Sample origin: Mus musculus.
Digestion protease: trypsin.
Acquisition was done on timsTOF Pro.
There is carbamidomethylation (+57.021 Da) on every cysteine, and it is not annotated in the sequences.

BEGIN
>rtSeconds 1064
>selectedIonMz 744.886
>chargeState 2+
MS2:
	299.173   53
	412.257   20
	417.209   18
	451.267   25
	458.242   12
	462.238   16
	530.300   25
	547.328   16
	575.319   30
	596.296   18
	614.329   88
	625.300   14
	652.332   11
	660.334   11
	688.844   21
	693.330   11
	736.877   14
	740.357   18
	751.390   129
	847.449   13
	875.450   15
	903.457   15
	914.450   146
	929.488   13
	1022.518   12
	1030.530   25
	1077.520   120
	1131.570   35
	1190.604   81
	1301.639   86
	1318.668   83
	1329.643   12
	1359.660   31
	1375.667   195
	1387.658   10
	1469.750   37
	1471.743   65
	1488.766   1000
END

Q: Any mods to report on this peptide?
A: No.

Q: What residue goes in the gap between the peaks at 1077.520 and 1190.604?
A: For a gap of 113.084, the match is leucine or isoleucine (L/I), with residue mass 113.084.

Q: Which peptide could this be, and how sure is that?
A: IGQLYYHYYLR
Probability correct: 99%
Runners-up: n/a

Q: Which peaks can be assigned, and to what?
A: y_3 +YLR at 451.27, y_4 +Y at 614.33, y_5 +H at 751.39, y_6 +Y at 914.45, y_7 +Y at 1077.52, y_8 +L at 1190.60, y_9 +Q at 1318.67, y_10 +G at 1375.67, b_3 +IGQ at 299.17, b_4 +L at 412.26, b_5 +Y at 575.32, b_7 +YH at 875.45, y_9-NH3 at 1301.64, a_5 at 547.33, a_7 at 847.45, precursor at 1488.77, int. GQLY at 462.24

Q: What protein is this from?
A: Protein SCAI (Scai, Q8C8N2), residues 130 to 140.

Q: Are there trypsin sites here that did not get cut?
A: No site was missed.

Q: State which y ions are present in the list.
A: y3, y4, y5, y6, y7, y8, y9 and y10.

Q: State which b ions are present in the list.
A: b3, b4, b5 and b7.